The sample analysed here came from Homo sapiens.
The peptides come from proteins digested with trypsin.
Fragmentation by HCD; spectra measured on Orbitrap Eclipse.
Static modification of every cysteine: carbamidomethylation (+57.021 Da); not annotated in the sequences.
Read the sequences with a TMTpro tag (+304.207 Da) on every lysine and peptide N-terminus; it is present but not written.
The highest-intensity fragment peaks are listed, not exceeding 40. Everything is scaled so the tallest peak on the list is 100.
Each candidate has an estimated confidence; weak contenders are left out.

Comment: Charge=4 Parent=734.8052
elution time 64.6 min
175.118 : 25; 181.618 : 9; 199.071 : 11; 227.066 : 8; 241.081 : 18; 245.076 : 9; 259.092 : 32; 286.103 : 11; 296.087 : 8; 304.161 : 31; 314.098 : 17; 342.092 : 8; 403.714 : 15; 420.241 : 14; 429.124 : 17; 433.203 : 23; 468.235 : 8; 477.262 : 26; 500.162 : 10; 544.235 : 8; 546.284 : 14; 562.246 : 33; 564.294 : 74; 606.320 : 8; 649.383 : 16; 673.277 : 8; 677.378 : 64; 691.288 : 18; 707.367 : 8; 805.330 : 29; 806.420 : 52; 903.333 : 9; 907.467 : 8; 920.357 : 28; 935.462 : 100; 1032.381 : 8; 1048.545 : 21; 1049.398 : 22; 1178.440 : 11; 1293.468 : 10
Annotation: y1 (175.118), int(ED-H2O) (227.066), int(EE-H2O) (241.081), int(ED) (245.076), int(EE) (259.092), y2 (304.161), y3 (433.203), b2 (477.262), y4-H2O (544.235), b3-H2O (546.284), y4 (562.246), b3 (564.294), a4 (649.383), y5-H2O (673.277), b4 (677.378), y5 (691.288), y6 (805.330), b5 (806.420), y7-NH3 (903.333), a6 (907.467), y7 (920.357), b6 (935.462), y8-NH3 (1032.381), b7 (1048.545), y8 (1049.398), y9 (1178.440), y10 (1293.468)
Plausible peptides: {"GDSIEEILADS(ph)EDEEDNEEEER": 0.99}
PTMs: phosphorylation on S11
Monoisotopic mass: 2935.1940 Da
Precursor error: -0.8 ppm
Intensity explained: 83%
Backbone bonds with an ion: 16 of 21
Source protein: RRP12-like protein (RRP12, Q5JTH9)
Observed mass: 2935.192 Da